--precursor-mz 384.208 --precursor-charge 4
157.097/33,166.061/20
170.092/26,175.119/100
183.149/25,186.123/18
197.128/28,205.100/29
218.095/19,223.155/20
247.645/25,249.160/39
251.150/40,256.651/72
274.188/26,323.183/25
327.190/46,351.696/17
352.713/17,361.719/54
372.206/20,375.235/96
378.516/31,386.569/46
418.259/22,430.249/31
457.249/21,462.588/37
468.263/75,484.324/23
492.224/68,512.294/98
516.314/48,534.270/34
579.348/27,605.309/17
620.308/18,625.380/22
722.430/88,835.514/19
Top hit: MNMHK(+57.02)IPLHTVR
Reliability: long shot, 35%
Runners-up: MNMH(+57.02)KIPLHTVR (long shot, 30%)
Neutral mass: 1532.803 Da
Marked peaks (first sequence): 175.119 (y1), 274.188 (y2), 375.235 (y3), 512.294 (y4), 256.651 (y4^2+), 625.380 (y5), 722.430 (y6), 361.719 (y6^2+), 835.514 (y7), 418.259 (y7^2+), 579.348 (y9^2+), 386.569 (y9^3+), 430.249 (y10^3+), 468.263 (y11^3+), 247.645 (y4-H2O^2+), 352.713 (y6-H2O^2+), 218.095 (a2), 223.155 (internal LH-CO), 251.150 (internal LH), 323.183 (internal HK(+57.02))

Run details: In terms of species, the sample is from Homo sapiens. Sample conditions: material: purified recombinant MRN complex with ATM and DNA; strain: Expi293F (expression host); treatment: BS3 crosslinking with 80 bp dsDNA, ATP and ATM; extract: in-gel trypsin digest. Proteolysis: trypsin. Mass spectrometer used: Orbitrap Exploris 480. Charge deconvolution was applied to those fragments whose charge was readable.